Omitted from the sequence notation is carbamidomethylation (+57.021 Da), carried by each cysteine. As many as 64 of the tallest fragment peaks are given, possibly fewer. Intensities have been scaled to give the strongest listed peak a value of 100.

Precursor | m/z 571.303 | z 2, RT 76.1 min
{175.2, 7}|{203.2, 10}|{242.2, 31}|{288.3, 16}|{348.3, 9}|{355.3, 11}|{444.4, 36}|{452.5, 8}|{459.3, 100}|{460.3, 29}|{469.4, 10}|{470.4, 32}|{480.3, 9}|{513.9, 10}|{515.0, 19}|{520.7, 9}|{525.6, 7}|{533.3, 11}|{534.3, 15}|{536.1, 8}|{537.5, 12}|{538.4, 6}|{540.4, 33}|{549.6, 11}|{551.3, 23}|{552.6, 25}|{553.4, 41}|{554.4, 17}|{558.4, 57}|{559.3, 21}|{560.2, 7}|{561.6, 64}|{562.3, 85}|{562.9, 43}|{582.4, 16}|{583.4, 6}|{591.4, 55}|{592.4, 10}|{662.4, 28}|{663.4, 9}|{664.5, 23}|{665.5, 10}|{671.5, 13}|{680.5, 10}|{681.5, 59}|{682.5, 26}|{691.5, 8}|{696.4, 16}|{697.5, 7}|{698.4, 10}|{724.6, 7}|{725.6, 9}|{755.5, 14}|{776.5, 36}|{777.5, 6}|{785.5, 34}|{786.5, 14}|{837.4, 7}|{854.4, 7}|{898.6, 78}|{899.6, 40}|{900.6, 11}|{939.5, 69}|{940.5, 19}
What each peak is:
mz,ion
288.3,y2
444.4,y4
591.4,y5
662.4,y6
776.5,y7
939.5,y8
470.4,y8(2+)
203.2,b2
480.3,b4
551.3,b5
698.4,b6
854.4,b8
348.3,b3-18
533.3,b5-18
534.3,b5-17
837.4,b8-17
562.3,p-18(2+)
592.4,y5+i
663.4,y6+i
777.5,y7+i
940.5,y8+i
Matches: {"TTYNAFGVIR": "99%"}
Mods: none | Intensity explained: 34% | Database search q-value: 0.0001 | Measured neutral mass: 1140.591 Da

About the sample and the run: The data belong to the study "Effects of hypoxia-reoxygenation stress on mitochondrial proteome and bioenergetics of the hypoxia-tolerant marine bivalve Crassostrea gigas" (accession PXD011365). The sample was sourced from Magallana gigas. The sample: material: gill mitochondria; extract: phosphoprotein-enriched mitochondrial proteins. Digest: trypsin. Ion dissociation was performed by CID. Fragment masses are of low resolution, good to about 0.5 m/z.